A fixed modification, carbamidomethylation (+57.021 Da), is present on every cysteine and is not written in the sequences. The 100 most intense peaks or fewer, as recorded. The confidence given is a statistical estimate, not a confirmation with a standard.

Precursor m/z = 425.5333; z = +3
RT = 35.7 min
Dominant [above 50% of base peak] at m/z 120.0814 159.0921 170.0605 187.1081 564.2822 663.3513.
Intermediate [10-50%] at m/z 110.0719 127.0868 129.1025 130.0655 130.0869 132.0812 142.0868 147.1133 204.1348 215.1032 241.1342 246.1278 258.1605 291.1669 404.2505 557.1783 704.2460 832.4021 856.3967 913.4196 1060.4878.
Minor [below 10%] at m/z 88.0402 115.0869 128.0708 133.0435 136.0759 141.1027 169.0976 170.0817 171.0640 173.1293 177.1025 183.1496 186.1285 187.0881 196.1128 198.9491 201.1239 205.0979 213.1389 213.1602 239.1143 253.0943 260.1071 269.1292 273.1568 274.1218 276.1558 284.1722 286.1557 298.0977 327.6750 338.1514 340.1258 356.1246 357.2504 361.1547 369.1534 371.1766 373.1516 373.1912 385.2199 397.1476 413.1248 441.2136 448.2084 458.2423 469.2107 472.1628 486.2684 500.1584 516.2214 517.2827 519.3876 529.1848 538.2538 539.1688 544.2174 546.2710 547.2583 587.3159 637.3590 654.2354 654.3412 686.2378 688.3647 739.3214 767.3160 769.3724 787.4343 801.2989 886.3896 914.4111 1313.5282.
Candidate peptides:
1. DVFGSDHCPIK | 99%
Modified residues: only the fixed ones; Formula: C55H83N15O18S; Monoisotopic mass: 1273.5761 Da; Share of listed intensity explained: 37%; Protein: Exodeoxyribonuclease (exoA, A0A0B7GZ74); Protein positions: 243-253; Measured neutral mass: 1273.578 Da
Assigned peaks: {"147.1133": "y1", "357.2504": "y3", "517.2827": "y4", "654.3412": "y5", "327.6750": "y5^2", "769.3724": "y6", "856.3967": "y7", "913.4196": "y8", "1060.4878": "y9", "215.1032": "b2", "129.1025": "y1-18", "130.0869": "y1-17", "448.2084": "y8-18^2", "88.0402": "a1", "187.1081": "a2", "340.1258": "internal-SDH", "371.1766": "internal-CPI", "397.1476": "internal-GSDH", "413.1248": "internal-DHC", "500.1584": "internal-SDHC", "110.0719": "immonium H", "120.0814": "immonium F", "133.0435": "immonium C(cam)"}
Probable second peptide in the scan: WVCLSGK (2+), giving y2 204.1348, b2 286.1557, y3 291.1669, y4 404.2505, y5 564.2822, y6 663.3513

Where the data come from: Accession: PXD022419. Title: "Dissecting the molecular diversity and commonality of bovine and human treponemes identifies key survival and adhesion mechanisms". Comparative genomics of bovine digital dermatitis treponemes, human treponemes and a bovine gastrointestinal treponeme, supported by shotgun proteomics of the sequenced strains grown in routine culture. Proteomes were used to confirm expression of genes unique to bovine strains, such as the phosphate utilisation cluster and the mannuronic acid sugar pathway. Sample details: organism: Treponema phagedenis; material: cell pellet. The sample was digested using trypsin. These spectra were measured on Q Exactive.